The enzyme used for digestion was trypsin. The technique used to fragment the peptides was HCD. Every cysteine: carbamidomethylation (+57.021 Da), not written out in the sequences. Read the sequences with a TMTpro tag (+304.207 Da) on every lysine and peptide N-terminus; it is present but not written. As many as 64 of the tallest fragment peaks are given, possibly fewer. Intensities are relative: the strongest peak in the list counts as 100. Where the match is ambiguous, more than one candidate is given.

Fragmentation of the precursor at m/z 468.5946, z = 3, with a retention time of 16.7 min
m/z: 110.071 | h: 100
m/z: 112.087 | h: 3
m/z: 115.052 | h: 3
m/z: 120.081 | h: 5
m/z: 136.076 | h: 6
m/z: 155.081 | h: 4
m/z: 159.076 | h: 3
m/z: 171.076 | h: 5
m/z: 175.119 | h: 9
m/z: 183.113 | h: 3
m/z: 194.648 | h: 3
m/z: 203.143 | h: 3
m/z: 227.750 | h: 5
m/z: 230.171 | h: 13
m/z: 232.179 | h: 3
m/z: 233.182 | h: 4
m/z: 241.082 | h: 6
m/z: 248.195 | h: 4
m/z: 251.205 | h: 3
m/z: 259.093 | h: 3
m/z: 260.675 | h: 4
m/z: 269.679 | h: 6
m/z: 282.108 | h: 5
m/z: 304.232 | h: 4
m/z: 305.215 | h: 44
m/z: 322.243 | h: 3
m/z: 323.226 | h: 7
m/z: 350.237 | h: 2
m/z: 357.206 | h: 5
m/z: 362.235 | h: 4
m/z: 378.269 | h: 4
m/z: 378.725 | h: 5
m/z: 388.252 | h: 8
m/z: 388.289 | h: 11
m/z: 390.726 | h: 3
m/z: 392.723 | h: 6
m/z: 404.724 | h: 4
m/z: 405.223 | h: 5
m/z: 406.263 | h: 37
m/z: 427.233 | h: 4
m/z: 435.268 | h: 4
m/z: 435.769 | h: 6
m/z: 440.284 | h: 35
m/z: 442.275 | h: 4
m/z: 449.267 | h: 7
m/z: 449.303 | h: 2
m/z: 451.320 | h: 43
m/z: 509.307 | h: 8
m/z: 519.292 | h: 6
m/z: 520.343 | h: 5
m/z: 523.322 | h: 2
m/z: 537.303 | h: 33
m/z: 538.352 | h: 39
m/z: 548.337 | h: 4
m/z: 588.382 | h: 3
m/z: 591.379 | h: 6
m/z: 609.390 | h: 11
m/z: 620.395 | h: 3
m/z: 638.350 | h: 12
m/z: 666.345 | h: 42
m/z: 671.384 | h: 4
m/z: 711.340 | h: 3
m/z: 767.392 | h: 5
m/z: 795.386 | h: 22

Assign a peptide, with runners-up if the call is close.
TMEEASK
Estimated confidence: near certain

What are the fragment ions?
m/z 159.076: internal-AS
m/z 241.082: internal-EE-18
m/z 259.093: internal-EE
m/z 260.675: y2-18^2+
m/z 269.679: y2^2+
m/z 305.215: tag ion
m/z 378.269: a1
m/z 406.263: b1
m/z 451.320: y1
m/z 509.307: a2
m/z 519.292: b2-18
m/z 520.343: y2-18
m/z 537.303: b2
m/z 538.352: y2
m/z 591.379: y3-18
m/z 609.390: y3
m/z 638.350: a3
m/z 666.345: b3
m/z 767.392: a4
m/z 795.386: b4